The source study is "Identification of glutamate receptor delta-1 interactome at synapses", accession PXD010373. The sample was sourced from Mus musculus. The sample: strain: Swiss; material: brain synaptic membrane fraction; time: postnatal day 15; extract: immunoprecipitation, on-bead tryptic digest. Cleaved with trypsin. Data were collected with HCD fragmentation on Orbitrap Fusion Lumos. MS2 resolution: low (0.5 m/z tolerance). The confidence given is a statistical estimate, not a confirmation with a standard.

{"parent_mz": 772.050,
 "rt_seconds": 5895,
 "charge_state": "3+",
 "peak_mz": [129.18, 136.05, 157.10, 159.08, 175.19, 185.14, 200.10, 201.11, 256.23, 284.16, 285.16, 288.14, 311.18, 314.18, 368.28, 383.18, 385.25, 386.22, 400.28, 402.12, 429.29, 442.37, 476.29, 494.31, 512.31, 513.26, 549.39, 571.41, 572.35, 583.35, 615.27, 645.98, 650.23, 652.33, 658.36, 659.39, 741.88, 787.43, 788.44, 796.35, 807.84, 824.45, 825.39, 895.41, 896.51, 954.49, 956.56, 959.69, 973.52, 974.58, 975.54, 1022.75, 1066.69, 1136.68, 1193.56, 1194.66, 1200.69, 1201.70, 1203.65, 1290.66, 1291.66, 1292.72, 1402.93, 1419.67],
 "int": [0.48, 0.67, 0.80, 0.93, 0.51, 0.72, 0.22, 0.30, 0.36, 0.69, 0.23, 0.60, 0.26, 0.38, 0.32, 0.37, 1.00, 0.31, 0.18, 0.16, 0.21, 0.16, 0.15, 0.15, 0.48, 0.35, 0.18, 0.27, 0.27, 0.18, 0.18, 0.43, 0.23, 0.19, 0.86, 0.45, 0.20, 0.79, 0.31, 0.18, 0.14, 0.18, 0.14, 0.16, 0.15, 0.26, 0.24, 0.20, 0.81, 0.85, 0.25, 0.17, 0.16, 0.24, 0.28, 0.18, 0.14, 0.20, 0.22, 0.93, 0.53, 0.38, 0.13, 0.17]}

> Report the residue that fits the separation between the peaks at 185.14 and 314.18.
The observed gap, 129.04, agrees with the residue mass of glutamate (E), 129.04.

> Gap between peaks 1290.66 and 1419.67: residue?
The residue matching the gap of 129.01 is glutamate (E), residue mass 129.04.

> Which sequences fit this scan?
AIEAQPWVEPGYWESWPIR
Assignment confidence: almost certain
Alternatives: none found

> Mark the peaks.
136.05: imm. Y | 157.10: a2+ or y1-H2O+ | 159.08: imm. W | 175.19: y1+ | 185.14: b2+ | 288.14: y2+ | 314.18: b3+ | 385.25: y3+ or b4+ | 571.41: y4+ | 645.98: y10++ | 658.36: y5+ | 659.39: y5+ iso1 | 787.43: y6+ | 788.44: y6+ iso1 | 796.35: b7+ | 895.41: b8+ | 973.52: y7+ | 1136.68: y8+ | 1193.56: y9+ | 1194.66: y9+ iso1 | 1290.66: y10+ | 1291.66: y10+ iso1 | 1419.67: y11+

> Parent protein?
Leucine-rich repeat-containing protein 61 (Lrrc61, Q8R2R5), residues 193 to 211.

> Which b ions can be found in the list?
b2, b3, b7 and b8.

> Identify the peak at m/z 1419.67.
m/z 1419.67 is due to y11+, that is, the last 11 residues (EPGYWESWPIR), charge 1+.

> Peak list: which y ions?
y1, y2, y4, y5, y6, y7, y8, y9, y10 and y11.